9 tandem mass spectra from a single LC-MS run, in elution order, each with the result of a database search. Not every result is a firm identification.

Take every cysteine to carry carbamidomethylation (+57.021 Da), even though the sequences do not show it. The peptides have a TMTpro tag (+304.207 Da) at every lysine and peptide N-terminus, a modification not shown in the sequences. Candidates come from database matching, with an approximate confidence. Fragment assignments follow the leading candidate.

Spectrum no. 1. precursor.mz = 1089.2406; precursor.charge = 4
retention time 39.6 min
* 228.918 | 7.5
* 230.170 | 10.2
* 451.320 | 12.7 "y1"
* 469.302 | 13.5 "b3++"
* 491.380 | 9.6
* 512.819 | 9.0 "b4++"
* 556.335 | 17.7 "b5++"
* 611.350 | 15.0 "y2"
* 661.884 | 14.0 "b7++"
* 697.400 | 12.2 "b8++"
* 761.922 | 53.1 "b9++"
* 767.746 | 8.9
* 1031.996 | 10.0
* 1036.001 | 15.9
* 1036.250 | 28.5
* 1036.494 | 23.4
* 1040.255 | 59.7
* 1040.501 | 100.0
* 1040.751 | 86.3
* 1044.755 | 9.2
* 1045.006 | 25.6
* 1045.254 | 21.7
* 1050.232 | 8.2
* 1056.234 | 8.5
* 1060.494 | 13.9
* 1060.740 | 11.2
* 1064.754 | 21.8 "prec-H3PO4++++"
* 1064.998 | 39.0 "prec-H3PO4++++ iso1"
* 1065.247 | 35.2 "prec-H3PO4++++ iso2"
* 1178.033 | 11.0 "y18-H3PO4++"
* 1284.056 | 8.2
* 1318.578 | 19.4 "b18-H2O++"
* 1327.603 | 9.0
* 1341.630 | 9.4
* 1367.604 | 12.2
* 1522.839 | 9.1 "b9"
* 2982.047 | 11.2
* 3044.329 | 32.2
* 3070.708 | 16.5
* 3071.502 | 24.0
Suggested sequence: KAESSPNAEPS(+79.97)DEGNS(+79.97)REHSAGSCTNFQCK (confidence 0.25); or KAESSPNAEPS(+79.97)DEGNSREHS(+79.97)AGSCTNFQCK (confidence 0.20); or KAESSPNAEPS(+79.97)DEGNSREHSAGS(+79.97)CTNFQCK (confidence 0.15); or KAESSPNAEPS(+79.97)DEGNSREHSAGSCT(+79.97)NFQCK (confidence 0.10)
These differ only in where the modification sits.

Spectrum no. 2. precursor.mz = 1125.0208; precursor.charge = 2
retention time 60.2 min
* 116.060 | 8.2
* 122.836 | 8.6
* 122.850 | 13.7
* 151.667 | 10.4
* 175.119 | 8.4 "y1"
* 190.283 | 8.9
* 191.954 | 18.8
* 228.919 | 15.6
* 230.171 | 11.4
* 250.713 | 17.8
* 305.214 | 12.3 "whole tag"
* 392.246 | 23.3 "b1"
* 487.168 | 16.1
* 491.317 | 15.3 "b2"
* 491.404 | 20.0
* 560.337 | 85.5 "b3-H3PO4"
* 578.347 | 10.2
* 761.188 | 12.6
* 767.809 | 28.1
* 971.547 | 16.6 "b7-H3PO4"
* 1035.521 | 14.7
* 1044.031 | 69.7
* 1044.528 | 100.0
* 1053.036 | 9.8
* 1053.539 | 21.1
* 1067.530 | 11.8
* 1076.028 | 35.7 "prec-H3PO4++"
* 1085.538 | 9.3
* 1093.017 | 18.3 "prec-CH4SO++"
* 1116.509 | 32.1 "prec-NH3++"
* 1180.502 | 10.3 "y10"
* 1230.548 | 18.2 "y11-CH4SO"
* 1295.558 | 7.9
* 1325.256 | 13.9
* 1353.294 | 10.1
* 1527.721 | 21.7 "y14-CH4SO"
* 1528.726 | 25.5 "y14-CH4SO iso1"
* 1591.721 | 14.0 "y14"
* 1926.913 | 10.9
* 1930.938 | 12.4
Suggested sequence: SVS(+79.97)PTVNPMSTAM(+15.99)QNER (confidence 0.55); or SVS(+79.97)PTVNPM(+15.99)STAMQNER (confidence 0.35)
These differ only in where the modification sits.

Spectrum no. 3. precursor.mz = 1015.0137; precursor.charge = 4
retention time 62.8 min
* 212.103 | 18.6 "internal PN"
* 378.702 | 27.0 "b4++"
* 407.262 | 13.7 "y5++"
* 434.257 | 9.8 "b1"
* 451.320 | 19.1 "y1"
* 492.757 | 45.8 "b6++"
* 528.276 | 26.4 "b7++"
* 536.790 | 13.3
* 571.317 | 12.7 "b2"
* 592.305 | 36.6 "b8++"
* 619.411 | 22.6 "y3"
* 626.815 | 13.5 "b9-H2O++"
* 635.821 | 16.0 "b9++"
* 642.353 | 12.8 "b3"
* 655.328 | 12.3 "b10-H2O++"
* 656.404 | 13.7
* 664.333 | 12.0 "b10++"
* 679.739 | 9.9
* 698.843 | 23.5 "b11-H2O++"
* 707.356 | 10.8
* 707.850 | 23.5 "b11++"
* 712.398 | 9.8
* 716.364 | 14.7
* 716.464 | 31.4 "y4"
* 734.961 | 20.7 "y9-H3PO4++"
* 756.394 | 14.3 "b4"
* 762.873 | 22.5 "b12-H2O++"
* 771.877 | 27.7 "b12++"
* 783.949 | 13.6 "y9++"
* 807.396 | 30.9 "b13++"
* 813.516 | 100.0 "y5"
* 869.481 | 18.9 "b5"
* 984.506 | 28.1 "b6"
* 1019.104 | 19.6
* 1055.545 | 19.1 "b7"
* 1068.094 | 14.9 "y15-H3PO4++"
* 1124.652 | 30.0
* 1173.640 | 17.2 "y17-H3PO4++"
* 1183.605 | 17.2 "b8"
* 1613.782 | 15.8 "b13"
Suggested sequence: EHANIDAQSGSQAPNPSTTIS(+79.97)PGKS(+79.97)PPPAK (confidence 0.70); or EHANIDAQSGSQAPNPS(+79.97)TTISPGKS(+79.97)PPPAK (confidence 0.15); or EHANIDAQSGSQAPNPSTT(+79.97)ISPGKS(+79.97)PPPAK (confidence 0.05); or EHANIDAQSGSQAPNPST(+79.97)TISPGKS(+79.97)PPPAK (confidence 0.05)
These differ only in where the modification sits.

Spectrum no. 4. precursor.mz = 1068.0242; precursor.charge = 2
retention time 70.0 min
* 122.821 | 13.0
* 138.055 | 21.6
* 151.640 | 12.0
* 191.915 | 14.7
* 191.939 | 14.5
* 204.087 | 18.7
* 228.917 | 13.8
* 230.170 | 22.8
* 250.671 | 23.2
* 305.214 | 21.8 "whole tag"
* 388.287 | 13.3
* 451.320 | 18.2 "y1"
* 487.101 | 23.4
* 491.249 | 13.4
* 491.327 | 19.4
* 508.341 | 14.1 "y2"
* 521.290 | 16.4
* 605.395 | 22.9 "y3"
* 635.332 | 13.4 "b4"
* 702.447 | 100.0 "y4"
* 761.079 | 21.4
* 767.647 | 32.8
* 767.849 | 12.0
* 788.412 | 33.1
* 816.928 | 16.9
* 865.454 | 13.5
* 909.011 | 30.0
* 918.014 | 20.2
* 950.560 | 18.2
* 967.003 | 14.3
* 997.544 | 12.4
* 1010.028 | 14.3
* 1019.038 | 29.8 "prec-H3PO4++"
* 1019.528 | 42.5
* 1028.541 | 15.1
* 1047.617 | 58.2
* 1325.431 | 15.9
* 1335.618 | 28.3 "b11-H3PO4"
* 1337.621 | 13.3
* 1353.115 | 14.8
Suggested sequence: GSGES(+79.97)ASWSAEPPGK (confidence 0.60); or GSGESAS(+79.97)WSAEPPGK (confidence 0.15); or GSGESASWS(+79.97)AEPPGK (confidence 0.15)
These differ only in where the modification sits.

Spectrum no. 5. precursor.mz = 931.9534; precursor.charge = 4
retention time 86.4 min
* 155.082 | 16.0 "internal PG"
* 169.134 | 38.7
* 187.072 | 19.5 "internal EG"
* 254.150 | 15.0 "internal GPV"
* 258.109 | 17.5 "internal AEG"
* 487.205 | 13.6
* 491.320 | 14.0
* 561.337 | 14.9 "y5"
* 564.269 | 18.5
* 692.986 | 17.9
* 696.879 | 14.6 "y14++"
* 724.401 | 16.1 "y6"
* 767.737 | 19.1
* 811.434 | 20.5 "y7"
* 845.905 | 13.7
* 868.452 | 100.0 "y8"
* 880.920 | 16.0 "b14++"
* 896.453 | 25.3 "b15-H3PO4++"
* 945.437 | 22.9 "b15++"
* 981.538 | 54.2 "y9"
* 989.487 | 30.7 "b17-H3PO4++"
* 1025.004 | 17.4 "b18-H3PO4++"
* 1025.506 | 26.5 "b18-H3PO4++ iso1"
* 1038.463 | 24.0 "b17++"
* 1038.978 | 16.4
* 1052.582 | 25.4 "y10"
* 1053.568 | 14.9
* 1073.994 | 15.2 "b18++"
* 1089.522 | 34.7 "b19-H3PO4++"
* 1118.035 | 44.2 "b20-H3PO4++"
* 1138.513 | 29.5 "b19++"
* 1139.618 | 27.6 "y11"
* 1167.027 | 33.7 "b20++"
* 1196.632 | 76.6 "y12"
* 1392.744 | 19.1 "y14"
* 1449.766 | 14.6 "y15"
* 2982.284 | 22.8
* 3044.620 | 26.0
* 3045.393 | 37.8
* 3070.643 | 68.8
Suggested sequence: S(+79.97)HSLSRPGPAEGEAEGEAEGPVGSALGSYATLTR (confidence 0.55); or SHS(+79.97)LSRPGPAEGEAEGEAEGPVGSALGSYATLTR (confidence 0.20); or SHSLS(+79.97)RPGPAEGEAEGEAEGPVGSALGSYATLTR (confidence 0.10)
These differ only in where the modification sits.

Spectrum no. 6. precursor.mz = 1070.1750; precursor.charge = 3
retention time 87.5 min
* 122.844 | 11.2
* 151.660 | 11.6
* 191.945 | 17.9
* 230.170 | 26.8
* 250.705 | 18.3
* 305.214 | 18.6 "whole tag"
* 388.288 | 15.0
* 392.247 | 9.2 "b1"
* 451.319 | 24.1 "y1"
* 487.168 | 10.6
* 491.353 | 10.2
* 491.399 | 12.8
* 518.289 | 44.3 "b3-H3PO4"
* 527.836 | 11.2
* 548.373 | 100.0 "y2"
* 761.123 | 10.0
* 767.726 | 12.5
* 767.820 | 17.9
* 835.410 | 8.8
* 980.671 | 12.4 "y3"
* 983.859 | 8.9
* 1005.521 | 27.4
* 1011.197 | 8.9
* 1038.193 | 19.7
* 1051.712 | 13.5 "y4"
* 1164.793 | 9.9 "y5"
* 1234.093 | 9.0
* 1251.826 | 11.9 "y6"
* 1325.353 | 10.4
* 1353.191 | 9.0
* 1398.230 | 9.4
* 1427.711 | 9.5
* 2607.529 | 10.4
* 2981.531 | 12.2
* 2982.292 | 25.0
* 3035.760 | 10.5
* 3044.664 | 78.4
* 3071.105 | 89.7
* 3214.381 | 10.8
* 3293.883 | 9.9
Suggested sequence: SGS(+79.97)PSDNS(+79.97)GAEEM(+15.99)EVSLAKPK (confidence 0.45); or SGS(+79.97)PS(+79.97)DNSGAEEM(+15.99)EVSLAKPK (confidence 0.40)
These differ only in where the modification sits.

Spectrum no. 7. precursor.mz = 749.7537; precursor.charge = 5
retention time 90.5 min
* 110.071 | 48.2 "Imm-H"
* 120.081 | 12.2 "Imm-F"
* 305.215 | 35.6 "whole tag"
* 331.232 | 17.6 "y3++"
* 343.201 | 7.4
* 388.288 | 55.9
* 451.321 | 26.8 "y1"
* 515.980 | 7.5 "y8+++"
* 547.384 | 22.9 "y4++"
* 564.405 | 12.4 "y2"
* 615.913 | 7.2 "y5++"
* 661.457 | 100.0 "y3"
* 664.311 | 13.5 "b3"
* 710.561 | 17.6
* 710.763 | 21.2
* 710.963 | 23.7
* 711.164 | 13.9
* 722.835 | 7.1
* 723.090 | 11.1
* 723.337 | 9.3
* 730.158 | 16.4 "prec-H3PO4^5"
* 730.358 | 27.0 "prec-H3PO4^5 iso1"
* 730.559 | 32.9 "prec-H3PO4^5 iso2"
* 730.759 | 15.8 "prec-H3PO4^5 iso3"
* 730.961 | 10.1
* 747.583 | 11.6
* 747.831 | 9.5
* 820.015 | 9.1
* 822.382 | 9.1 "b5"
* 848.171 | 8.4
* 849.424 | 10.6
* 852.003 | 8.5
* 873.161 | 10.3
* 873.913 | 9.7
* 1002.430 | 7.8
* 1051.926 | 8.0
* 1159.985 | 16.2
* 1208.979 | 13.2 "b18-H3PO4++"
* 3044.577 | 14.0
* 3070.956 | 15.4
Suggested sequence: EDDGTFGEYRS(+79.97)FES(+79.97)DAEDHKPLK (confidence 0.50); or EDDGTFGEY(+79.97)RSFES(+79.97)DAEDHKPLK (confidence 0.15); or EDDGTFGEY(+79.97)RS(+79.97)FESDAEDHKPLK (confidence 0.15)
These differ only in where the modification sits.

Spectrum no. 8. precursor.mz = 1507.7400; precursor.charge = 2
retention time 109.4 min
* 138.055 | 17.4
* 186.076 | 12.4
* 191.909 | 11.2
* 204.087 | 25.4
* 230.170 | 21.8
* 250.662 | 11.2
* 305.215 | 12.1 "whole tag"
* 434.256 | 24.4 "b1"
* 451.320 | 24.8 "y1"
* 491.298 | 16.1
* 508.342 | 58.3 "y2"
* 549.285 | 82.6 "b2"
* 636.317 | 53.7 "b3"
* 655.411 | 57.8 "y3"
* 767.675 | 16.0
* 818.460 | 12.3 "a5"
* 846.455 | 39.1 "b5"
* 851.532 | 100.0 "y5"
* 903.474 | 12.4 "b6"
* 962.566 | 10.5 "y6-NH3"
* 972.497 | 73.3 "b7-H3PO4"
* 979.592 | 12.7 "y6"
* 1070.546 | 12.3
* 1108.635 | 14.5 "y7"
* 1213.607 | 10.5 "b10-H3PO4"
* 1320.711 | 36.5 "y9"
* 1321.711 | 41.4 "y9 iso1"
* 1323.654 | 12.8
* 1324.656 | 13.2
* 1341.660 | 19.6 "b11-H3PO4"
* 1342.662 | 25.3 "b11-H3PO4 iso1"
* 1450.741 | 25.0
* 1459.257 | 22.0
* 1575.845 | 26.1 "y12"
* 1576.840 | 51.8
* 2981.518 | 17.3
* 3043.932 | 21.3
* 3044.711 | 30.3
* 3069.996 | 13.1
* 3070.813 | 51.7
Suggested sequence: EDSPLGS(+79.97)PGSQPGTPDEQPVFGK (confidence 0.85); or EDSPLGSPGS(+79.97)QPGTPDEQPVFGK (confidence 0.10)
These differ only in where the modification sits.

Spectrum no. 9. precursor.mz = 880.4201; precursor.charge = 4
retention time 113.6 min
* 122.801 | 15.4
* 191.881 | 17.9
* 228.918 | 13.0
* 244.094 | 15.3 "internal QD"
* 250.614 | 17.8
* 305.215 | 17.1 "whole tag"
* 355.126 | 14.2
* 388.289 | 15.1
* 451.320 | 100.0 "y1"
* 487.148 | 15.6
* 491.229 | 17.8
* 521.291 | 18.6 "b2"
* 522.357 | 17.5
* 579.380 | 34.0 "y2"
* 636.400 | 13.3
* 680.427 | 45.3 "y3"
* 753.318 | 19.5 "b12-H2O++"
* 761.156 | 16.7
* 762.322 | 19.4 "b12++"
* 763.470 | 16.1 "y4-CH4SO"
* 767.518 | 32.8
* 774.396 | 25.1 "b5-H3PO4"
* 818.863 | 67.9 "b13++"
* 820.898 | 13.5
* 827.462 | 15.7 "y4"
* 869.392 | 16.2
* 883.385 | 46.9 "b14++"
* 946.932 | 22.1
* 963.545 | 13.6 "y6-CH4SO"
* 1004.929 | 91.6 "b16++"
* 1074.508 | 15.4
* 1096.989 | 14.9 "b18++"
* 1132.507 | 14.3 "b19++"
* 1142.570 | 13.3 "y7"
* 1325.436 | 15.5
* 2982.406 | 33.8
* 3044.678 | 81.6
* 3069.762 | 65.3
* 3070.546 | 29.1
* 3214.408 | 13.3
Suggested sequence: SEPSS(+79.97)PDHGSSAIEQDLAALDAEM(+15.99)TQK (confidence 0.65); or SEPS(+79.97)SPDHGSSAIEQDLAALDAEM(+15.99)TQK (confidence 0.30)
These differ only in where the modification sits.

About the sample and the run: organism=Mus musculus. The study characterises knock-in mice carrying a human autism-linked Dyrk1a frameshift mutation (I48K) and tests whether early chronic lithium treatment rescues their phenotypes. Whole-brain phospho-proteomes were compared between wild-type and mutant mice, vehicle- or lithium-treated, at postnatal day 21. Only two fraction runs are deposited, so each run likely holds several conditions. Conditions of this sample: material: whole brain; time: postnatal day 21; extract: phosphopeptide immunoaffinity enrichment. Digestion enzyme: trypsin. For these measurements the instrument was Orbitrap Fusion and fragmentation was done by HCD.